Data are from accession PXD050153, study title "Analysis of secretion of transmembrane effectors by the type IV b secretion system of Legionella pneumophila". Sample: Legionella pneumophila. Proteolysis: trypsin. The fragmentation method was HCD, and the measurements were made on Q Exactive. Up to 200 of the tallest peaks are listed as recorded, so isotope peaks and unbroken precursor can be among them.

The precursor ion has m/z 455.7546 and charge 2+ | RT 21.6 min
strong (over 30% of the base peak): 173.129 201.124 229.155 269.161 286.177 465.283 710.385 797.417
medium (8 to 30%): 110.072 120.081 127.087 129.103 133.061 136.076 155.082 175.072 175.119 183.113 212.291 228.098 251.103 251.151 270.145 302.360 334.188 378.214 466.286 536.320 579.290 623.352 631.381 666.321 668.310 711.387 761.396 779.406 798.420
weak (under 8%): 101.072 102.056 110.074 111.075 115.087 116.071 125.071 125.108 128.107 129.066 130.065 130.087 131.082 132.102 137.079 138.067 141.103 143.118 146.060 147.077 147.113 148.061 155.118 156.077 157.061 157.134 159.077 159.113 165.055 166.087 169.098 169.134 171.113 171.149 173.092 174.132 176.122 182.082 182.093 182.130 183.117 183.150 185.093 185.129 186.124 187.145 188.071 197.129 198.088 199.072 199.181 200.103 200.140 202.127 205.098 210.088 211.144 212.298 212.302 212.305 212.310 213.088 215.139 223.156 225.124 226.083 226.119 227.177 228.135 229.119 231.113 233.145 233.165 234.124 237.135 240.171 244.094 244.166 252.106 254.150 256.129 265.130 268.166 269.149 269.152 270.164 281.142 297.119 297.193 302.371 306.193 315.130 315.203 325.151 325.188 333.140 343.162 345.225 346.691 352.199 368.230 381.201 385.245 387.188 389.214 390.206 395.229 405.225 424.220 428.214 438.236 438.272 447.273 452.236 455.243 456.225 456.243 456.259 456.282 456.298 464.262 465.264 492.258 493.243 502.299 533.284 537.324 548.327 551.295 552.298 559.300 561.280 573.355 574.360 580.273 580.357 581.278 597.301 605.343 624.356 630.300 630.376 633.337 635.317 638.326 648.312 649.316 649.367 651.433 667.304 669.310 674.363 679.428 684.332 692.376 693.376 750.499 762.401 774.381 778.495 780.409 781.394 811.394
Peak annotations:
Imm-H: 110.07
Imm-H 13C: 111.08
internal-SA-CO: 131.08
y1: 132.10
internal-AP-CO: 141.10
internal-SS-CO: 147.08
internal-SS-H2O: 157.06
internal-SA: 159.08
internal-AP: 169.10
internal-PV-CO: 169.13
a2: 173.13
a2 13C: 174.13
internal-SS: 175.07
b2-H2O: 183.11
internal-PV: 197.13
b2: 201.12
b2 13C: 202.13
y4²⁺: 233.15
internal-VH: 237.14
y2-H2O: 251.15
internal-SAP: 256.13
internal-APV: 268.17
y2: 269.16
b3-H2O: 270.15
y2 13C: 270.16
internal-SSSA: 333.14
internal-PVH: 334.19
internal-SSAP: 343.16
y7-H2O²⁺: 346.69
y3: 368.23
b8-H2O²⁺: 381.20
b8²⁺: 390.21
internal-APVH: 405.23
b5-H2O: 428.21
y4-H2O: 447.27
y4: 465.28
y4 13C: 466.29
y5: 536.32
y5 13C: 537.32
y6-H2O: 605.34
y6: 623.35
y6 13C: 624.36
y7-H2O: 692.38
y7-H2O 13C: 693.38
y7: 710.39
y7 13C: 711.39
b8-H2O: 761.40
b8-H2O 13C: 762.40
b8: 779.41
b8 13C: 780.41
y8: 797.42
y8 13C: 798.42
Suggested sequence: ISSSAPVHL (confidence 0.99)
Mass error: +2.9 ppm; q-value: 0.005; Cleavage: one end was not made by the enzyme